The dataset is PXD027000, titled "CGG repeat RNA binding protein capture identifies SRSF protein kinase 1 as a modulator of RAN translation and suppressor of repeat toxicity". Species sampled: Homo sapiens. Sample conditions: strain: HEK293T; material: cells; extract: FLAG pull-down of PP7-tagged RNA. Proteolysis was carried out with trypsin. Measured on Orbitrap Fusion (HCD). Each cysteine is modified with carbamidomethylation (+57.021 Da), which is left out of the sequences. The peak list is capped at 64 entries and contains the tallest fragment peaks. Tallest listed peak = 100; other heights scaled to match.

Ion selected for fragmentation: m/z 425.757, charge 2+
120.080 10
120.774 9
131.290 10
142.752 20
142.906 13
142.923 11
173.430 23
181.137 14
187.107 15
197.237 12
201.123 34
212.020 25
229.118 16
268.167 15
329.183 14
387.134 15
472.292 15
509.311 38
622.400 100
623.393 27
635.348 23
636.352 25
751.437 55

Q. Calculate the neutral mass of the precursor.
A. It is 849.499 Da, since (m/z − 1.00728) × 2 gives that value.

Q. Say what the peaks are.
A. 181.137 is y1 | 509.311 is y4 | 622.400 is y5 | 751.437 is y6 | 229.118 is b2 | 201.123 is a2 | 329.183 is int(LSQ)

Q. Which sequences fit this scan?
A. VELSQLR(+6.02) [99%]